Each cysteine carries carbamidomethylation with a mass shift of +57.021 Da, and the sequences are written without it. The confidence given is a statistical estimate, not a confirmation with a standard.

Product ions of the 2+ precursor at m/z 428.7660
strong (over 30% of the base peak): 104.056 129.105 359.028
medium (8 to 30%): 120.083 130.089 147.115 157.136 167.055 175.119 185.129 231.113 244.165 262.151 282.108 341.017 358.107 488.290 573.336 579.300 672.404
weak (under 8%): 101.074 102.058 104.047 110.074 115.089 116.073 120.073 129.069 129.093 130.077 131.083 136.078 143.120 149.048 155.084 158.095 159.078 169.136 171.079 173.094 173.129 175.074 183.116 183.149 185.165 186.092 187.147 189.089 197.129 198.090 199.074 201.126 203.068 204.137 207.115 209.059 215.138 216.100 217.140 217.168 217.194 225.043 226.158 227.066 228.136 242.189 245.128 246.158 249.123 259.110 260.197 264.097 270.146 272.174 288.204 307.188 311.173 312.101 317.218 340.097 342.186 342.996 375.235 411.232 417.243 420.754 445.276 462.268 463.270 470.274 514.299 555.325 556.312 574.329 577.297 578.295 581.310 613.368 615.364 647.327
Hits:
#1 ALVQQGLK (0.99)
Modified residues: none; Precursor error: -0.4 ppm; Cleavages seen: 6 of 7; Source protein: Dehydrogenase/reductase SDR family member 11 (DHRS11, Q6UWP2); Organism: Homo sapiens; Order taken from the database: A1-L2
Peak identities: 157.136: a2, 672.404: y6, 147.115: y1, 185.129: b2, 573.336: y5, 260.197: y2, 556.312: y5-NH3, 445.276: y4, 317.218: y3, 242.189: y2-H2O

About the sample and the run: Organism(s): Homo sapiens. Tissue lysed in 5% SDS, S-Trap digestion with trypsin, nanoUPLC C18 (T3 HSS) 150 min gradient, Q Exactive HFX, data-dependent acquisition Top20. Sample details: material: brain tissue; clinical group: control. Digest: trypsin. The data were collected using HCD fragmentation.